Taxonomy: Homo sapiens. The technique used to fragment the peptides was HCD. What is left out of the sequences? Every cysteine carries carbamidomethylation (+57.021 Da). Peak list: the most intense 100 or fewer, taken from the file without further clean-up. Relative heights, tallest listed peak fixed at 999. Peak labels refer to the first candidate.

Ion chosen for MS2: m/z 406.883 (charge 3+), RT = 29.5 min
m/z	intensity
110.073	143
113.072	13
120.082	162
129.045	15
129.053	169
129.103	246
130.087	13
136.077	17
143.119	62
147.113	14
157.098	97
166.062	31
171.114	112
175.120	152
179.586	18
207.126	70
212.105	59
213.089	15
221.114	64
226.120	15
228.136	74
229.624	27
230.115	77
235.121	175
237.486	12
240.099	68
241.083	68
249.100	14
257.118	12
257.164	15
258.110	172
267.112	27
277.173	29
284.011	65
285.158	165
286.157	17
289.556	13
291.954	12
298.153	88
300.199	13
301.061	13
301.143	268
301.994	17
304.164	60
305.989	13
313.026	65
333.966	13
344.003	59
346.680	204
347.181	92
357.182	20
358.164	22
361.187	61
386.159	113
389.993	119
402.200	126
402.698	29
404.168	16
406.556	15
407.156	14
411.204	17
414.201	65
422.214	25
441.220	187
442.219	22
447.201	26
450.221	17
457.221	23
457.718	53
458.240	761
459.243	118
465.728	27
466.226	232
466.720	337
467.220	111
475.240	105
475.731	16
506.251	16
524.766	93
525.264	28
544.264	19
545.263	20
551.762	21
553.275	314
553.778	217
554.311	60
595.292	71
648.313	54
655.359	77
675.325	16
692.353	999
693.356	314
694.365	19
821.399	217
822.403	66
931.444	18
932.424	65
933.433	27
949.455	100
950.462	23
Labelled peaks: 175.120 [y1]; 304.164 [y2]; 361.187 [y3]; 458.240 [y4]; 229.624 [y4^2]; 298.153 [y5^2]; 692.353 [y6]; 346.680 [y6^2]; 821.399 [y7]; 411.204 [y7^2]; 949.455 [y8]; 524.766 [y9^2]; 553.275 [y10^2]; 171.114 [b2]; 675.325 [y6-NH3]; 402.200 [y7-H2O^2]; 931.444 [y8-H2O]; 932.424 [y8-NH3]; 466.226 [y8-H2O^2]; 466.720 [y8-NH3^2]; 143.119 [a2]; 129.103 [GV-CO internal]; 157.098 [GV internal]; 207.126 [PH-CO internal]; 228.136 [VQ internal]; 230.115 [QE-CO internal]; 235.121 [PH internal]; 240.099 [QE-H2O internal]; 258.110 [QE internal]; 285.158 [GVQ internal]; 357.182 [VQE internal]; 414.201 [GVQE internal]; 110.073 [imm H]; 347.181 [y6^2+i]; 402.698 [y7-H2O^2+i]; 459.243 [y4+i]; 467.220 [y8-NH3^2+i]; 525.264 [y9^2+i]; 553.778 [y10^2+i]; 693.356 [y6+i]; 694.365 [y6+2i]; 822.403 [y7+i]; 933.433 [y8-NH3+i]; 950.462 [y8+i]
Possible peptides:
1. LGVQEPHPGER (confident, 99%)
Elemental formula: C52H83N17O17 | Monoisotopic mass: 1217.6153 Da | Bonds covered: 10 of 10 | Stretches of unproven order: none